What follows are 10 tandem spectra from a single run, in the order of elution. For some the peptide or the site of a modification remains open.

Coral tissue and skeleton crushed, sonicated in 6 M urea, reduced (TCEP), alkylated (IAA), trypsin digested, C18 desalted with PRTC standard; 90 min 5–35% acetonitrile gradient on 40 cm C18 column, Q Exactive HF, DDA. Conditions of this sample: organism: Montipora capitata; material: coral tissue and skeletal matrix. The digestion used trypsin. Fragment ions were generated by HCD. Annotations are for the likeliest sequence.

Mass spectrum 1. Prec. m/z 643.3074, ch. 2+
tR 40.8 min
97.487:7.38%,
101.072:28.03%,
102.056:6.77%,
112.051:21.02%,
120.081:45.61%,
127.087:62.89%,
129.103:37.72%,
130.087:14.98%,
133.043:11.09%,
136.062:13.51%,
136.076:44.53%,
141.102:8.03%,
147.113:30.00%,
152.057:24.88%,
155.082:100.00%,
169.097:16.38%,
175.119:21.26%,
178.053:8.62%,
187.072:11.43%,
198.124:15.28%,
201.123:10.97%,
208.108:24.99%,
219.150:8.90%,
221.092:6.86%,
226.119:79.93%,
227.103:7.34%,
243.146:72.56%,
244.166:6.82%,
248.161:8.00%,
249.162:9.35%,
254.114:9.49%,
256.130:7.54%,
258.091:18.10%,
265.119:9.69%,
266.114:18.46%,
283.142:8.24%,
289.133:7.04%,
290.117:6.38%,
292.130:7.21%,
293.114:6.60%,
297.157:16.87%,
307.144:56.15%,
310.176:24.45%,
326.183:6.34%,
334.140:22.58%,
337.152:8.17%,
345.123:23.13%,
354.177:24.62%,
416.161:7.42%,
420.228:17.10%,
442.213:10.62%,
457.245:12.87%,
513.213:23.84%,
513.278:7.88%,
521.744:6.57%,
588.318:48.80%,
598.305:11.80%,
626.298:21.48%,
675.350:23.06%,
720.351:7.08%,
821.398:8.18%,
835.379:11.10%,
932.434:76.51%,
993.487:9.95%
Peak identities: nothing assigned
Suggested sequence: none found

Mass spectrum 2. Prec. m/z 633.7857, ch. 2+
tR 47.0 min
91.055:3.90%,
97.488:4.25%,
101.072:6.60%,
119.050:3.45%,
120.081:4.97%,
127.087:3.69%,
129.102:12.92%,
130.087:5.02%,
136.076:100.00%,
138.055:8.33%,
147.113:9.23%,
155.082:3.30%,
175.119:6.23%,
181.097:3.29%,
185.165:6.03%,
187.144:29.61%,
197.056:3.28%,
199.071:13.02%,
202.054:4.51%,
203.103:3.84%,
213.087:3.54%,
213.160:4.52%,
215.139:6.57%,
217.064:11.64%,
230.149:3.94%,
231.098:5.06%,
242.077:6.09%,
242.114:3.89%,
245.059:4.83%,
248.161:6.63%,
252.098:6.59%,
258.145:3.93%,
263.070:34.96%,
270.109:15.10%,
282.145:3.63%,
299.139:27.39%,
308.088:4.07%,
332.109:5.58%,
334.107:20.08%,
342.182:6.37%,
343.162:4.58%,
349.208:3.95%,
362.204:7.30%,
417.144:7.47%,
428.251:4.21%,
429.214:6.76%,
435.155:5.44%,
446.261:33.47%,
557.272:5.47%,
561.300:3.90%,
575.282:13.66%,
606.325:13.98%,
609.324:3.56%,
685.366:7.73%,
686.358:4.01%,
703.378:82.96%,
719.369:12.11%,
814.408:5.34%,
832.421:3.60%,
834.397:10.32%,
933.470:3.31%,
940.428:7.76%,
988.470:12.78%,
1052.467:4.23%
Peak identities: 101.072 = imm(Q), 120.081 = imm(F), 129.102 = y1-H2O+, 130.087 = y1-NH3+, 147.113 = y1+, 258.145 = y2-NH3+, 334.107 = b3+, 342.182 = PPF internal, 362.204 = y3+, 417.144 = b4-H2O+, 429.214 = PPFS internal, 435.155 = b4+, 557.272 = PPFSQ internal, 606.325 = y5+, 685.366 = y6-H2O+, 686.358 = y6-NH3+, 703.378 = y6+, 814.408 = y7-H2O+, 832.421 = y7+, 933.470 = y8+
Suggested sequence: MDSTEPPFSQK
Reliability: 0.90
Modifications: none | Molecular formula: C54H83N13O20S | Backbone bonds with an ion: 6 of 10 | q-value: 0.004

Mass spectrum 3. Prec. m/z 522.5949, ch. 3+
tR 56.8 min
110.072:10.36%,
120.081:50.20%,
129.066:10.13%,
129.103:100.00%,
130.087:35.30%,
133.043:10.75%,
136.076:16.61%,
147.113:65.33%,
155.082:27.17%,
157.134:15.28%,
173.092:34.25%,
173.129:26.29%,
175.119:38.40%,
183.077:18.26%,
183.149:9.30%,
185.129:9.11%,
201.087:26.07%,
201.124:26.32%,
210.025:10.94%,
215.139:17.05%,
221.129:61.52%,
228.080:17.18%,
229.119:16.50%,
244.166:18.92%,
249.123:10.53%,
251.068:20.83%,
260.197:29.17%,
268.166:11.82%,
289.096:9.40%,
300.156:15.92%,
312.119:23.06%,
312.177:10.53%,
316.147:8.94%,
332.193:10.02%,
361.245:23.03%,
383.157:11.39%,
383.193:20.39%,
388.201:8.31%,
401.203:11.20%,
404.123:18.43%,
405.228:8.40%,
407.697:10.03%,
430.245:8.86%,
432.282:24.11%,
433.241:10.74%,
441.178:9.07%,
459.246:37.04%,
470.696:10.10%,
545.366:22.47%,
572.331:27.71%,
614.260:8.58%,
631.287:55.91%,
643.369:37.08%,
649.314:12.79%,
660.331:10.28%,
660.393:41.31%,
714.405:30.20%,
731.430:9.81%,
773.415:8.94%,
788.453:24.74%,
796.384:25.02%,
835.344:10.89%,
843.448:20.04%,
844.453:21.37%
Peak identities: nothing assigned
Suggested sequence: unknown

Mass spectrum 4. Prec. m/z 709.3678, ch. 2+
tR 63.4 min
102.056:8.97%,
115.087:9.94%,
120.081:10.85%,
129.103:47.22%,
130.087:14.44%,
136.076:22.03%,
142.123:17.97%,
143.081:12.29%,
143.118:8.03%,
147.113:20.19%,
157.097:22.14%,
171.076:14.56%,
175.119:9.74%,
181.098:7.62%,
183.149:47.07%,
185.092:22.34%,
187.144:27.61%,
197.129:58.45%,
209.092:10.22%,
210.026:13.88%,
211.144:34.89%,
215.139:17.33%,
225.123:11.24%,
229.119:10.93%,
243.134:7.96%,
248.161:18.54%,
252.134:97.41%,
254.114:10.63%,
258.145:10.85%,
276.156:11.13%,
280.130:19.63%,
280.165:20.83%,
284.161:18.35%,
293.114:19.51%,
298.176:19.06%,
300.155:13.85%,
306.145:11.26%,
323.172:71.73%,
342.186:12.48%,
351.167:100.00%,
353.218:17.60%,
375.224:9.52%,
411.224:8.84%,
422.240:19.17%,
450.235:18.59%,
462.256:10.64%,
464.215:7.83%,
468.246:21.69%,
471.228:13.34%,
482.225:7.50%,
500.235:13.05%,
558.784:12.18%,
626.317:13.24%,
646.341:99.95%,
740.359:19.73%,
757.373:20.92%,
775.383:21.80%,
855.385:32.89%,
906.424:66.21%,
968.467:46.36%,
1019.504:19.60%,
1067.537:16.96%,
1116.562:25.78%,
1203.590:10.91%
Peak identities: 102.056 = imm(E), 129.103 = y1-H2O+, 130.087 = y1-NH3+, 147.113 = y1+, 187.144 = a2+, 197.129 = b2-H2O+, 215.139 = b2+, 258.145 = y2-H2O+, 276.156 = y2+, 280.165 = SPL-H2O internal, 284.161 = b3-H2O+, 298.176 = SPL internal, 342.186 = PLM internal, 375.224 = y3+, 462.256 = y4+, 471.228 = PLME internal, 500.235 = P[Oxidation]ASVE internal, 558.784 = y10++, 646.341 = y6+, 757.373 = y7-H2O+, 775.383 = y7+, 906.424 = y8+, 1019.504 = y9+, 1116.562 = y10+, 1203.590 = y11+
Suggested sequence: ITSPLMEP[Oxidation]ASVEK
Reliability: 0.99
Modifications: oxidation on P8 | Molecular formula: C61H104N14O22S | Backbone bonds with an ion: 10 of 12

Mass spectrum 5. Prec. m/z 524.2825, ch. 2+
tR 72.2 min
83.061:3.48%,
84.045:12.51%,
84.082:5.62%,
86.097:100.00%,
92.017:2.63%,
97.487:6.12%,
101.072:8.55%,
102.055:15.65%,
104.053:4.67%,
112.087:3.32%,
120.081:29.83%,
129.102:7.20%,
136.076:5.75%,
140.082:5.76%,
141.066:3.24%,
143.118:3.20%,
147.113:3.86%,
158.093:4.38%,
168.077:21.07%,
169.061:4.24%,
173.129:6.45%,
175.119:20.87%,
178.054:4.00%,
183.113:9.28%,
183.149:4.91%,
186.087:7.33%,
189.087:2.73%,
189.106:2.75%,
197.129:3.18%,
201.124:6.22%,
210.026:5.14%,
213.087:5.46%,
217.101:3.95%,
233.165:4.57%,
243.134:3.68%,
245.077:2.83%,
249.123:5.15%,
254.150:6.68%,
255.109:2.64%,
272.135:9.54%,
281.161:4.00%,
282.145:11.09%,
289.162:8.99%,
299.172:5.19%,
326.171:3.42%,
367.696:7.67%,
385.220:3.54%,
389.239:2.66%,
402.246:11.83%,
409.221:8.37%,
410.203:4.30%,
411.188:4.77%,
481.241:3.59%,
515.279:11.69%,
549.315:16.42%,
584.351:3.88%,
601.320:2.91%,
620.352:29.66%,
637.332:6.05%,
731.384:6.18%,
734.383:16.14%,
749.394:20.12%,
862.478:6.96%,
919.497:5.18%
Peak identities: 84.045 = imm(E-H2O), 86.097 = imm(L/I), 101.072 = a1+, 102.055 = imm(E), 112.087 = imm(R-NH3), 120.081 = imm(F), 158.093 = a2+, 168.077 = b2-H2O+, 169.061 = b2-NH3+, 175.119 = y1+, 186.087 = b2+, 243.134 = LE internal, 272.135 = y2-NH3+, 281.161 = b3-H2O+, 282.145 = b3-NH3+, 289.162 = y2+, 299.172 = b3+, 385.220 = y3-NH3+, 402.246 = y3+, 410.203 = b4-H2O+, 411.188 = b4-NH3+, 481.241 = b5-H2O+, 515.279 = prec-H2O++, 549.315 = y4+, 620.352 = y5+, 731.384 = y6-H2O+, 749.394 = y6+, 862.478 = y7+, 919.497 = y8+
Suggested sequence: QGLEAFINR
Reliability: 0.99
Modifications: none | Molecular formula: C46H74N14O14 | Backbone bonds with an ion: 8 of 8 | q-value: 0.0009

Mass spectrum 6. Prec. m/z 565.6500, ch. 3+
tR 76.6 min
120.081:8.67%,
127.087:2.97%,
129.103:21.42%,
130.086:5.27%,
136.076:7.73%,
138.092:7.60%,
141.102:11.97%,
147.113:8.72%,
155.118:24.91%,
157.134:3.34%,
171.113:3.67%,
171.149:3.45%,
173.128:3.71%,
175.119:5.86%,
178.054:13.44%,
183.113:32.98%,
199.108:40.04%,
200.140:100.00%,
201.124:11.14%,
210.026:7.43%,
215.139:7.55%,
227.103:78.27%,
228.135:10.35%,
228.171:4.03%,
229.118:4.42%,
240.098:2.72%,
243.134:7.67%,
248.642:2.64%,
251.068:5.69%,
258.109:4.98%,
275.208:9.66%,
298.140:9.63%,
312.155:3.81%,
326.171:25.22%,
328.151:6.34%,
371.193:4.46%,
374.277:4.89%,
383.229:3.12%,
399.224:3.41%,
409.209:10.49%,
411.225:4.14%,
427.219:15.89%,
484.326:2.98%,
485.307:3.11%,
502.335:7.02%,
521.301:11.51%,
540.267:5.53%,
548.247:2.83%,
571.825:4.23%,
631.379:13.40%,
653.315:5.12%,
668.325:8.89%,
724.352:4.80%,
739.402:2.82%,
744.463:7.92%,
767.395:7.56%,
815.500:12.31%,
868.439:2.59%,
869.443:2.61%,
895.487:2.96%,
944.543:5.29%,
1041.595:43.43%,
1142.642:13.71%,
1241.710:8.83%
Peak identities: 129.103 = y1-H2O+, 130.086 = y1-NH3+, 147.113 = y1+, 200.140 = a2+, 228.135 = b2+, 275.208 = y2+, 298.140 = PEA internal, 326.171 = PEV internal, 328.151 = TPE internal, 371.193 = LEQ internal, 374.277 = y3+, 411.225 = PEAL internal, 427.219 = PEVT internal, 484.326 = y4-H2O+, 485.307 = y4-NH3+, 502.335 = y4+, 521.301 = y9++, 540.267 = PEALE internal, 571.825 = y10++, 631.379 = y5+, 653.315 = PEVTPE internal, 668.325 = PEALEQ internal, 744.463 = y6+, 815.500 = y7+, 944.543 = y8+, 1041.595 = y9+, 1142.642 = y10+, 1241.710 = y11+
Suggested sequence: NLPEVTPEALEQVKK
Reliability: 0.99
Modifications: none | Molecular formula: C75H127N19O25 | Backbone bonds with an ion: 12 of 14 | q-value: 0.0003

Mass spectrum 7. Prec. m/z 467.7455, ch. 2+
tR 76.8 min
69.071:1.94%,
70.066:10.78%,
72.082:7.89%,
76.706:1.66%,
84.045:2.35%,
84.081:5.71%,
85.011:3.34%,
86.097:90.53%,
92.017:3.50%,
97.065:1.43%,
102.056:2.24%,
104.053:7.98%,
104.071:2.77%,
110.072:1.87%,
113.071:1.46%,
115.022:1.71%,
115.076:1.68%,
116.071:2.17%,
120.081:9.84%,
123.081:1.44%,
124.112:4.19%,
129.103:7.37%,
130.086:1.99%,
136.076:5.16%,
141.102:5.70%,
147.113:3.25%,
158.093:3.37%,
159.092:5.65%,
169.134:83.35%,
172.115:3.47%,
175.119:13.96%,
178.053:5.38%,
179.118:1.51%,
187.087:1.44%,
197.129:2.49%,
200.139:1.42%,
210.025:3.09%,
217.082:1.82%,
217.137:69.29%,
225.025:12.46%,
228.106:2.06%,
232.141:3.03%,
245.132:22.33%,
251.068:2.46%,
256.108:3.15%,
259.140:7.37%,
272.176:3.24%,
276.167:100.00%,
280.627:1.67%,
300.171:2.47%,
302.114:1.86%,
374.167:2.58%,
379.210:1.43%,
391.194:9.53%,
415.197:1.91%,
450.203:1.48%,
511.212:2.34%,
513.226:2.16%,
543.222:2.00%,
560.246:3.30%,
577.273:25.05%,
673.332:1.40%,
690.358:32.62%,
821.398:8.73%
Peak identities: 86.097 = imm(L/I), 104.053 = imm(M), 158.093 = y1-NH3+, 159.092 = imm(W), 175.119 = y1+, 217.082 = DT internal, 217.137 = a2+, 245.132 = b2+, 259.140 = y2-NH3+, 272.176 = IW-CO internal, 276.167 = y2+, 280.627 = y4-NH3++, 300.171 = IW internal, 302.114 = WD internal, 374.167 = y3-NH3+, 391.194 = y3+, 415.197 = IWD internal, 560.246 = y4-NH3+, 577.273 = y4+, 673.332 = y5-NH3+, 690.358 = y5+, 821.398 = y6+
Suggested sequence: LMIWDTR
Reliability: 0.98
Modifications: none | Molecular formula: C42H67N11O11S | Backbone bonds with an ion: 6 of 6 | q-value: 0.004

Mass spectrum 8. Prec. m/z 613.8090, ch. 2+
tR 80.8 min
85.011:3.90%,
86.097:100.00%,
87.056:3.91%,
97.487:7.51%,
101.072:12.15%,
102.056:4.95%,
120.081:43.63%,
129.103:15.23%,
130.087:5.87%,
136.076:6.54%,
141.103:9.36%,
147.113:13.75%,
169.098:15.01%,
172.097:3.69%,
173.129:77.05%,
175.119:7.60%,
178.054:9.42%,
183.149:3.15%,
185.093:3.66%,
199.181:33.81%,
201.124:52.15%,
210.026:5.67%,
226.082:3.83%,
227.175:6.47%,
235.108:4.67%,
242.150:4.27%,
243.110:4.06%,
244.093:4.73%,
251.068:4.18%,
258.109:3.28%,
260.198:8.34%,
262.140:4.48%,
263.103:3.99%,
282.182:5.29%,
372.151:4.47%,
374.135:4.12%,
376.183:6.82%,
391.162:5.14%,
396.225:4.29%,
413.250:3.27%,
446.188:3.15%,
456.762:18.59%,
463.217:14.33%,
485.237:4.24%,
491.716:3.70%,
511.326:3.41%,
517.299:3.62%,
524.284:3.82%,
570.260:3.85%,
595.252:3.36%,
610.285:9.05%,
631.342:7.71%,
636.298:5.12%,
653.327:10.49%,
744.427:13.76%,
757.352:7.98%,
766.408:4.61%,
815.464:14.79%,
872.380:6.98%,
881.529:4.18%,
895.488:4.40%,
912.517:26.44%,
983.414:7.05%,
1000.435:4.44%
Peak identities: 86.097 = imm(L/I), 87.056 = imm(N), 101.072 = imm(Q), 120.081 = imm(F), 129.103 = y1-H2O+, 130.087 = y1-NH3+, 147.113 = y1+, 199.181 = a2+, 227.175 = b2+, 262.140 = y2+, 376.183 = y3+, 391.162 = QDF internal, 446.188 = y4-NH3+, 463.217 = y4+, 491.716 = y8-H2O++, 610.285 = y5+, 757.352 = y6+, 872.380 = y7+, 983.414 = y8-NH3+, 1000.435 = y8+
Suggested sequence: LLQDFFSNDK
Reliability: 0.99
Modifications: none | Molecular formula: C56H83N13O18 | Backbone bonds with an ion: 8 of 9 | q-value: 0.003

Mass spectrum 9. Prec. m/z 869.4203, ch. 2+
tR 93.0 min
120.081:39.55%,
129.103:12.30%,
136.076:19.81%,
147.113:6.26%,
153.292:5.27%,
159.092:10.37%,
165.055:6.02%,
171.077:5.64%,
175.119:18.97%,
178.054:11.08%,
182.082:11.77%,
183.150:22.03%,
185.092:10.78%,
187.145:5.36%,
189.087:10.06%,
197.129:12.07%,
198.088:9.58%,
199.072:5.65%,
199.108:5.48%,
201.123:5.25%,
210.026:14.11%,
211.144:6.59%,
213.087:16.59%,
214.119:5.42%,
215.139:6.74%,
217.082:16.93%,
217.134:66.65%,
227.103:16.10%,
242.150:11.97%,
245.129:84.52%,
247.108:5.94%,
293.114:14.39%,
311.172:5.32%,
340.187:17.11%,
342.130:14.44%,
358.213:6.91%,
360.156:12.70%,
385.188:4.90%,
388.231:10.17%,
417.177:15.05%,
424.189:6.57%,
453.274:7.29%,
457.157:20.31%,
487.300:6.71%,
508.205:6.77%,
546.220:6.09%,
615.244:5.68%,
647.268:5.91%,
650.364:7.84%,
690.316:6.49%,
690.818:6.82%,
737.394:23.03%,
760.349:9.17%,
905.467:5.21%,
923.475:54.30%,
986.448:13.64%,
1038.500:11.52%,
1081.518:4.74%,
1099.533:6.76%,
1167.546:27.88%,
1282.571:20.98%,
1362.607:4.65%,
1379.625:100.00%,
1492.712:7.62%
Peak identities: nothing assigned
Suggested sequence: unknown

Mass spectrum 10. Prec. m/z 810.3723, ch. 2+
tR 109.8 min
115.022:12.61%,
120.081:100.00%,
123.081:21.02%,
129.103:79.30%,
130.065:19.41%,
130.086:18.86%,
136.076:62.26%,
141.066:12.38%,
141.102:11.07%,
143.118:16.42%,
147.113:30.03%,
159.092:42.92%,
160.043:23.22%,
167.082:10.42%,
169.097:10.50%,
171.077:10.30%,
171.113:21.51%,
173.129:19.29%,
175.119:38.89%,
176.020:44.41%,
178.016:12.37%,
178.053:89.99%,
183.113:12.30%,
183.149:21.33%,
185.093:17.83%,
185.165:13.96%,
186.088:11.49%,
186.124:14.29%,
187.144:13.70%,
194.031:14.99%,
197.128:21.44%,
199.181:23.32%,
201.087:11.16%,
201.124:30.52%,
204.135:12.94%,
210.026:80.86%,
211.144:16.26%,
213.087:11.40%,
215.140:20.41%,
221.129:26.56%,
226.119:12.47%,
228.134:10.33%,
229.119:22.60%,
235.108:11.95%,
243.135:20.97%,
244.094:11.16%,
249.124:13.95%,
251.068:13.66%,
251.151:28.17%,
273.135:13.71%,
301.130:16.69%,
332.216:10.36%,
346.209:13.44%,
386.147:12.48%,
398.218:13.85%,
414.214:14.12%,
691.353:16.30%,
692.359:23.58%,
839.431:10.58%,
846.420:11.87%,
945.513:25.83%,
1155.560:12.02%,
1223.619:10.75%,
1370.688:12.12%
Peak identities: nothing assigned
Suggested sequence: unassigned